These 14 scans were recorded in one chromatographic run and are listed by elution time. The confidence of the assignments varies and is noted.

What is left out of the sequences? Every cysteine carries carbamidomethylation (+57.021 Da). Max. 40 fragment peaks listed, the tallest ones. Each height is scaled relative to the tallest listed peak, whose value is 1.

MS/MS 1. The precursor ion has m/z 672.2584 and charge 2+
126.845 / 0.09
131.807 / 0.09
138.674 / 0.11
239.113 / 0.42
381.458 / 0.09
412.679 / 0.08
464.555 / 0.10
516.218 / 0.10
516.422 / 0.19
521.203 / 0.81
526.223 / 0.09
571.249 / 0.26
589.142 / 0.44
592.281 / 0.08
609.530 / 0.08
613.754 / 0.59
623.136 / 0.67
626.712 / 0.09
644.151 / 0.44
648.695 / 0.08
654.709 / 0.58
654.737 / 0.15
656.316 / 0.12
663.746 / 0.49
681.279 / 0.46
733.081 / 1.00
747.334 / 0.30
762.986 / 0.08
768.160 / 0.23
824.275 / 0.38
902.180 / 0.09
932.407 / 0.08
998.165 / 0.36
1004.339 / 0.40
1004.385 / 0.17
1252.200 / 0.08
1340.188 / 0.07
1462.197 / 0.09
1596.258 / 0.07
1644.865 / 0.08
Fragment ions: 1004.339 [y8], 239.113 [b2], 526.223 [b5], 663.746 [parent-NH3^2]
Sequences that fit:
1. THTGENPY[Phospho]GCK, 0.90
Modifications: phosphorylation on Y8
Error: +0.7 ppm
Bonds covered: 3 of 10
Protein: Zinc finger protein 799 (ZNF799, Q96GE5)
Taxon: Homo sapiens

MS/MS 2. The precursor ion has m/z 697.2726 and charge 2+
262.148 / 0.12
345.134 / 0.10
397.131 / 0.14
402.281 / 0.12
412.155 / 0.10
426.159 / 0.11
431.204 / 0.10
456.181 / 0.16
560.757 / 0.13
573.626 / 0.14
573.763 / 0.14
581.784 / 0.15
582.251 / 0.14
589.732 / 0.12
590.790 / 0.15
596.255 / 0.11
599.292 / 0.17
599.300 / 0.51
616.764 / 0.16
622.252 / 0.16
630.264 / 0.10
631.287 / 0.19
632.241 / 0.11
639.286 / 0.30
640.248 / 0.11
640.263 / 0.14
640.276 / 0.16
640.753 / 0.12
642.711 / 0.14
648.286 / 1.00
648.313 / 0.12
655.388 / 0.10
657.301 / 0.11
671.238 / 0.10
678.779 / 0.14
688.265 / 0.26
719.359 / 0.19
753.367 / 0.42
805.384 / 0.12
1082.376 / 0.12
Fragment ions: 402.281 [y3], 753.367 [y6], 589.732 [y9^2], 640.248 [y10^2], 345.134 [b3], 648.313 [y5-H2O], 655.388 [y6-H3PO4], 456.181 [b4-H2O], 648.286 [parent-H3PO4^2], 688.265 [parent-H2O^2], 640.753 [y10^2 M+1]
Sequences that fit:
1. NTEES[Phospho]SS[Phospho]PVRK, 0.80
2. NTEES[Phospho]S[Phospho]SPVRK, 0.15
Too few site-determining ions to place the modification firmly.
Protein: Zinc finger CCCH domain-containing protein 13 (ZC3H13, Q5T200)
Taxon: Homo sapiens

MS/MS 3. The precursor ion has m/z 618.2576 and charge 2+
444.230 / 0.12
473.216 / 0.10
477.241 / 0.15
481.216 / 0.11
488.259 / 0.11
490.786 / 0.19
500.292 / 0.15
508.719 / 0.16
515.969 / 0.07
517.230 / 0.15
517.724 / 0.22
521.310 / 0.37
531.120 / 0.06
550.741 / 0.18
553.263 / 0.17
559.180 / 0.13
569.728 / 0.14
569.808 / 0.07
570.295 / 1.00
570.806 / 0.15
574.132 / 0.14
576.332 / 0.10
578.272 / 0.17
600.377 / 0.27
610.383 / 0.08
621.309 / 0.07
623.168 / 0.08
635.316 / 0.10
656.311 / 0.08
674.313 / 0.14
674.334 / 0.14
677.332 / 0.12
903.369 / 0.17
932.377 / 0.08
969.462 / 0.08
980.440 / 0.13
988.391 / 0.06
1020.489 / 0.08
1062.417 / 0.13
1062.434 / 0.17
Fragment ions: 677.332 [y6], 517.230 [y8^2], 559.180 [b4], 508.719 [y8-NH3^2]
Sequences that fit:
1. SDLY[Phospho]SSGRDR, 0.45
2. S[Phospho]DLYSSGRDR, 0.15
Too few site-determining ions to place the modification firmly.

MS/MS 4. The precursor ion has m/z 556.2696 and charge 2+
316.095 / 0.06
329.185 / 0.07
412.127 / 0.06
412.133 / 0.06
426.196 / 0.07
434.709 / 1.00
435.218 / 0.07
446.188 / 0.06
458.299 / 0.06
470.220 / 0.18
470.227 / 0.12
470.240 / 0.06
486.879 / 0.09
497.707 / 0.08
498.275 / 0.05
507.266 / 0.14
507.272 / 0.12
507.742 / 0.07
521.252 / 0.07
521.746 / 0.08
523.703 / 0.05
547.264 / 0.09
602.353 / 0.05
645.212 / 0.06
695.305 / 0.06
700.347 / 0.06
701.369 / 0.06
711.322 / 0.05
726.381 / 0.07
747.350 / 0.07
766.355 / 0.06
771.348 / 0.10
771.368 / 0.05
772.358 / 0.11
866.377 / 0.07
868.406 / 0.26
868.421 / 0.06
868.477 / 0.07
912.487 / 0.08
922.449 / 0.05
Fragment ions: 771.348 [y6], 868.406 [y7], 434.709 [y7^2], 470.227 [y8^2], 426.196 [y7-NH3^2], 507.272 [parent-H3PO4^2], 547.264 [parent-H2O^2], 412.127 [int(PAY[Phospho])]
Sequences that fit:
1. ATAPAY[Phospho]KPGR, 0.90
Modifications: phosphorylation on Y6
Error: +2.1 ppm
Bonds covered: 3 of 9
Protein: Biorientation of chromosomes in cell division protein 1-like 1 (BOD1L1, Q8NFC6)
Taxon: Homo sapiens

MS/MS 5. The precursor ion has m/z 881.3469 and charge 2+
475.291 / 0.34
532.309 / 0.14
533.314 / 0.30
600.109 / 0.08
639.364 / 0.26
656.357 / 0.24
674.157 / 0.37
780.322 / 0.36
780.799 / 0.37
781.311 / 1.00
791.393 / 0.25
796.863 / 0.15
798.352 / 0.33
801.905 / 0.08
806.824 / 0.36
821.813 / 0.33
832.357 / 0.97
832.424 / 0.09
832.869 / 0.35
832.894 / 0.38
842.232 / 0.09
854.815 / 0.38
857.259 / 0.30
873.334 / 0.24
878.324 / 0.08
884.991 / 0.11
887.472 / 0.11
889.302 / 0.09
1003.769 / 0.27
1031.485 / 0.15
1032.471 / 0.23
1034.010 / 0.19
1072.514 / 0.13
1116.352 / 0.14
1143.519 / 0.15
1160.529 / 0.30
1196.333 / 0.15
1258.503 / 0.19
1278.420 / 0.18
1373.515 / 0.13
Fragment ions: 475.291 [y4], 532.309 [y5], 780.799 [y14^2], 857.259 [b8], 832.357 [parent-H3PO4^2]
Sequences that fit:
1. NSSTDQGS[Phospho]DEEGSLQK, 0.75
2. NSST[Phospho]DQGSDEEGSLQK, 0.10
Too few site-determining ions to place the modification firmly.

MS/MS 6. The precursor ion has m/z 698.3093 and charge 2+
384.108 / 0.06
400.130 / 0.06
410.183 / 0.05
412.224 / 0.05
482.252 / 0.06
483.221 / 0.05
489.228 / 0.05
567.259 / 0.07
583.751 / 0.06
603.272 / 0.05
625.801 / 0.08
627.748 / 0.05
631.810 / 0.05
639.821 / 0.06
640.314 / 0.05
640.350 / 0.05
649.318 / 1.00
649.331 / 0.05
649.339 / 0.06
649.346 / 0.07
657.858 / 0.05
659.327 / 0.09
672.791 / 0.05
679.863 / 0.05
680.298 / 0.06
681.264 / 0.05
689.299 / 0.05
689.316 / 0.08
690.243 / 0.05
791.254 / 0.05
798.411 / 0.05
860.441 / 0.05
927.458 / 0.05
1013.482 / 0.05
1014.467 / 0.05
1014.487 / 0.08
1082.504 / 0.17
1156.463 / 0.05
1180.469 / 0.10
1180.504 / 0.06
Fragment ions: 482.252 [y4], 1013.482 [y9], 1180.469 [y10], 1082.504 [y10-H3PO4], 649.318 [parent-H3PO4^2], 689.299 [parent-H2O^2]
Sequences that fit:
1. SKS[Phospho]SEVTDAYTK, 0.65
2. SKSS[Phospho]EVTDAYTK, 0.10
3. S[Phospho]KSSEVTDAYTK, 0.05
Too few site-determining ions to place the modification firmly.
Protein: Ankyrin repeat domain-containing protein 12 (ANKRD12, Q6UB98)
Taxon: Homo sapiens

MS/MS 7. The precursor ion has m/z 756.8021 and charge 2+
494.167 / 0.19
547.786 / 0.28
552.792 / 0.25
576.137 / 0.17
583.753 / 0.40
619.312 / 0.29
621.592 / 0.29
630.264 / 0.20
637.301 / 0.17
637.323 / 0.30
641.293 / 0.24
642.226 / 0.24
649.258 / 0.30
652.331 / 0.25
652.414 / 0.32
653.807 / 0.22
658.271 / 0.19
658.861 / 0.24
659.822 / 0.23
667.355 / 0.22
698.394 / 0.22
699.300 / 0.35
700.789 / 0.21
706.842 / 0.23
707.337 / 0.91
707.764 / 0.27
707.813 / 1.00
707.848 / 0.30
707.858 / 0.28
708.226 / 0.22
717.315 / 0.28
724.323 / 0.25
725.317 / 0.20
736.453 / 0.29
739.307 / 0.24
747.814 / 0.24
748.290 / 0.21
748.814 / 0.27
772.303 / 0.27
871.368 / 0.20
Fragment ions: 772.303 [y6], 871.368 [y7], 583.753 [y10^2], 642.226 [b6], 707.813 [parent-H3PO4^2], 748.290 [parent-NH3^2]
Sequences that fit:
1. CGETGHVAINCS[Phospho]K, 0.90
Modifications: phosphorylation on S12
Error: -0.1 ppm
Bonds covered: 3 of 12
Protein: CCHC-type zinc finger nucleic acid binding protein (CNBP, P62633)
Taxon: Homo sapiens

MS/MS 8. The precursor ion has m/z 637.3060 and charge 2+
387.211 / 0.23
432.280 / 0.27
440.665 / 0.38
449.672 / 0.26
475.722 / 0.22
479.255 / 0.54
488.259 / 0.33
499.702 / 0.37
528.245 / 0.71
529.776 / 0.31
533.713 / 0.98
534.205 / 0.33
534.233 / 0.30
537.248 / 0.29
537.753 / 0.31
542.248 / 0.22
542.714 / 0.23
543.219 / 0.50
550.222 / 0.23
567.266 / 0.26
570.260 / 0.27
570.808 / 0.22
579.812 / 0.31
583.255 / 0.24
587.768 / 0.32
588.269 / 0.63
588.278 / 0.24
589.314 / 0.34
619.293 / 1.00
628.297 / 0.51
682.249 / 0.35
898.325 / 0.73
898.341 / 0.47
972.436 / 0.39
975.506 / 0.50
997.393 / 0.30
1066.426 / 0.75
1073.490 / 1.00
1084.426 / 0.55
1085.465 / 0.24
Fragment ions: 432.280 [y4], 972.436 [y9], 1073.490 [y10], 537.248 [y10^2], 587.768 [y11^2], 975.506 [y10-H3PO4], 488.259 [y10-H3PO4^2], 528.245 [y10-H2O^2], 997.393 [b10-NH3], 628.297 [parent-H2O^2], 537.753 [y10^2 M+1]
Sequences that fit:
1. VTTGTS[Phospho]NTTAIK, 0.60
2. VTTGT[Phospho]SNTTAIK, 0.20
3. VTTGTSNT[Phospho]TAIK, 0.10
Too few site-determining ions to place the modification firmly.
Protein: Retinoblastoma-binding protein 5 (RBBP5, Q15291)
Taxon: Homo sapiens

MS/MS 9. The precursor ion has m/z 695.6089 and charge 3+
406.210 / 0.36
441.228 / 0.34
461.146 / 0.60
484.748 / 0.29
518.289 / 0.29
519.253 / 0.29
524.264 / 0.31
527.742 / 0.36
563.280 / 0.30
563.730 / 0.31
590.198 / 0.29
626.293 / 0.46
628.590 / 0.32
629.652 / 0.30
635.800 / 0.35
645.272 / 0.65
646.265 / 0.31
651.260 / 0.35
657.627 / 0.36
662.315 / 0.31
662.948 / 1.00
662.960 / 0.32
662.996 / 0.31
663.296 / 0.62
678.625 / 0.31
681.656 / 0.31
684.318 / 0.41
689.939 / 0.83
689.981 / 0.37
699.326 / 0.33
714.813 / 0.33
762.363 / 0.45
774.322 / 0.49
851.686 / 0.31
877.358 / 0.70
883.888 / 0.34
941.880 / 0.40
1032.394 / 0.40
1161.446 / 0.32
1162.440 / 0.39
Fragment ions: 646.265 [y9^2], 877.358 [y13^2], 941.880 [y14^2], 461.146 [b4], 590.198 [b5], 662.948 [parent-H3PO4^3], 689.939 [parent-NH3^3]
Sequences that fit:
1. DSEEEFGSERDEY[Phospho]REK, 0.55
2. DSEEEFGS[Phospho]ERDEYREK, 0.35
Too few site-determining ions to place the modification firmly.
Protein: Chromodomain-helicase-DNA-binding protein 3 (CHD3, Q12873)
Taxon: Homo sapiens

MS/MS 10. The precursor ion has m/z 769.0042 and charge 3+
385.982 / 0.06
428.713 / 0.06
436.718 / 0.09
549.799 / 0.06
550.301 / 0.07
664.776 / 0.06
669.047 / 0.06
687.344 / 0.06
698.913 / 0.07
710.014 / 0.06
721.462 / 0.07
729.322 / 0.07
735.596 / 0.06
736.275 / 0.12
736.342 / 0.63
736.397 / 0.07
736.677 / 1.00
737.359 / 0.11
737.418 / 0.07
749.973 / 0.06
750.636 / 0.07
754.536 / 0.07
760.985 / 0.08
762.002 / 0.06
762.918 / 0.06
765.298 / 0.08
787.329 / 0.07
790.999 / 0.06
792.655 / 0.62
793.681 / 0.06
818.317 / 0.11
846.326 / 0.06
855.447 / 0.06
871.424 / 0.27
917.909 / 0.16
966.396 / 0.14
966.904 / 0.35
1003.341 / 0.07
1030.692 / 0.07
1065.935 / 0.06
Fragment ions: 687.344 [y6], 871.424 [y8], 549.799 [y10^2], 1065.935 [b19^2], 736.342 [parent-H3PO4^3], 550.301 [y10^2 M+1], 736.677 [parent-H3PO4^3 M+1]
Sequences that fit:
1. S[Phospho]RSGS[Phospho]SQELDVKPSASPQER, 0.10
2. S[Phospho]RSGSS[Phospho]QELDVKPSASPQER, 0.10
3. S[Phospho]RS[Phospho]GSSQELDVKPSASPQER, 0.10
4. SRSGS[Phospho]S[Phospho]QELDVKPSASPQER, 0.10
Too few site-determining ions to place the modification firmly.

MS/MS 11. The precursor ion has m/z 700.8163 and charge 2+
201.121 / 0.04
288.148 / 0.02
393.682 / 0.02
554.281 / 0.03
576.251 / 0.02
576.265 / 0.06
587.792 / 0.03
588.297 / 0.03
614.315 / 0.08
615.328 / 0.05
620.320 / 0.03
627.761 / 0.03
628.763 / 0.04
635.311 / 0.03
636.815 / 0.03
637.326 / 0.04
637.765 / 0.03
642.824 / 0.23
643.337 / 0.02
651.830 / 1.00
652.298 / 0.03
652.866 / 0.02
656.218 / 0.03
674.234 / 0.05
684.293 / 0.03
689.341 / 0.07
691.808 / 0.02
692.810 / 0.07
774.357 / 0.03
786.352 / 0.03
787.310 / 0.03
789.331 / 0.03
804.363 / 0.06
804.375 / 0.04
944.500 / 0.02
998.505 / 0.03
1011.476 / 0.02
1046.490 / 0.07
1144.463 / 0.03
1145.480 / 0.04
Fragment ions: 674.234 [y5], 787.310 [y6], 1144.463 [y9], 614.315 [b5], 288.148 [y2-H2O], 576.251 [y5-H3PO4], 656.218 [y5-H2O], 689.341 [y6-H3PO4], 804.363 [y7-H3PO4], 1046.490 [y9-H3PO4], 627.761 [y10-H2O^2], 651.830 [parent-H3PO4^2], 691.808 [parent-H2O^2]
Sequences that fit:
1. KQELDLNSS[Phospho]MR, 0.60
2. KQELDLNS[Phospho]SMR, 0.30
Too few site-determining ions to place the modification firmly.
Protein: Protein PALS1 (PALS1, Q8N3R9)
Taxon: Homo sapiens

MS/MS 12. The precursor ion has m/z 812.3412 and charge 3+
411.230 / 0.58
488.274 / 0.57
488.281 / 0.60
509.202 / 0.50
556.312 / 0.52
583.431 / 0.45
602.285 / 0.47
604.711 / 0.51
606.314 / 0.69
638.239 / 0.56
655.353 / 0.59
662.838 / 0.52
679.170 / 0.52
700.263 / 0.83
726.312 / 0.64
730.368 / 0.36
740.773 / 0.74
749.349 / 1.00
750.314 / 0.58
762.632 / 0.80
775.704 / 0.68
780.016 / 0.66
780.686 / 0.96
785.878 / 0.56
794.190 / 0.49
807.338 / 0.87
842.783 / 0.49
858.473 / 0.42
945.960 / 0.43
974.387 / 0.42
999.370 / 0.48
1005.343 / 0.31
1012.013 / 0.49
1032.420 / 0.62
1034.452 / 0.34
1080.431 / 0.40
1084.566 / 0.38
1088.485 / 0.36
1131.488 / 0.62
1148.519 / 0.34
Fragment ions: 638.239 [y5], 974.387 [y16^2], 488.274 [b5], 730.368 [b7], 858.473 [b8], 1084.566 [b10], 662.838 [b13-NH3^2], 785.878 [b15-H3PO4^2]
Sequences that fit:
1. SSSLLNQKPEGSICS[Phospho]EDDCTK, 0.60
2. SSSLLNQKPEGS[Phospho]ICSEDDCTK, 0.25
Too few site-determining ions to place the modification firmly.
Protein: Histone-lysine N-methyltransferase 2C (KMT2C, Q8NEZ4)
Taxon: Homo sapiens

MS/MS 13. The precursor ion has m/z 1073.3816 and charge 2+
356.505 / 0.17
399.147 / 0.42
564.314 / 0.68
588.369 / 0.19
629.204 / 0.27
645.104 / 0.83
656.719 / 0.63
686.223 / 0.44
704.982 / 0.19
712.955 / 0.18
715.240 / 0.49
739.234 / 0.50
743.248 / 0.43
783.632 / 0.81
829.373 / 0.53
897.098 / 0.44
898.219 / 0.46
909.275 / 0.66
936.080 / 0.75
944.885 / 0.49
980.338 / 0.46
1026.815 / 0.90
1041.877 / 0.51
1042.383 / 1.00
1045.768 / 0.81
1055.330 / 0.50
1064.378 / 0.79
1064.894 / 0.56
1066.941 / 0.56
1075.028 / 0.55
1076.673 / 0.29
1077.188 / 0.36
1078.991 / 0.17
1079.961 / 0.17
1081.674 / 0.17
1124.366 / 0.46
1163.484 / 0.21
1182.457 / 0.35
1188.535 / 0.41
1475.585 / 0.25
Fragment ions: 399.147 [b4], 629.204 [b6], 686.223 [b7], 743.248 [b8], 1064.378 [parent-H2O^2]
Sequences that fit:
1. GGHM[Oxidation]DDGGYS[Phospho]MNFNMSSSR, 0.20
2. GGHM[Oxidation]DDGGYSMNFNMS[Phospho]SSR, 0.10
3. GGHM[Oxidation]DDGGYSMNFNMSS[Phospho]SR, 0.10
4. GGHM[Oxidation]DDGGYSMNFNMSSS[Phospho]R, 0.10
Too few site-determining ions to place the modification firmly.

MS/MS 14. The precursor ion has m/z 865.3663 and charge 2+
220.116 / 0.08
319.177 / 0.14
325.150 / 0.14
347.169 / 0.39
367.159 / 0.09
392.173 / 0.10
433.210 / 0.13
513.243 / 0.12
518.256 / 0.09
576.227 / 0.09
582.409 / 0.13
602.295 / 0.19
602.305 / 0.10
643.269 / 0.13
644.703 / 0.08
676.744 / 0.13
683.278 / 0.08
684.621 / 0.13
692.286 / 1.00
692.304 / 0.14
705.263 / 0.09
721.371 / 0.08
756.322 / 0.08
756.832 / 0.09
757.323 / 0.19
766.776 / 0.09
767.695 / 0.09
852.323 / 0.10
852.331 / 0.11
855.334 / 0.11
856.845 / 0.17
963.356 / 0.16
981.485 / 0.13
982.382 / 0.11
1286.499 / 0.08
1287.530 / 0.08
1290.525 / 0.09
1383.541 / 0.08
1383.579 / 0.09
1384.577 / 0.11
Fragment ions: 576.227 [y4], 705.263 [y5], 852.331 [y6], 1286.499 [y10], 1383.579 [y11], 692.286 [y11^2], 756.322 [y12^2], 347.169 [b3], 602.295 [b6], 963.356 [y7-H2O], 683.278 [y11-H2O^2], 319.177 [a3], 856.845 [parent-NH3^2], 1384.577 [y11 M+1]
Sequences that fit:
1. FAQPGTFEFEY[Phospho]ASR, 0.98
Modifications: phosphorylation on Y11
Error: -0.3 ppm
Bonds covered: 7 of 13
Protein: Paraspeckle component 1 (PSPC1, Q8WXF1)
Taxon: Homo sapiens

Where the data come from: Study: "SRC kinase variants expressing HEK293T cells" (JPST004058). The origin of the sample is Homo sapiens. Proteins were cut into peptides with trypsin.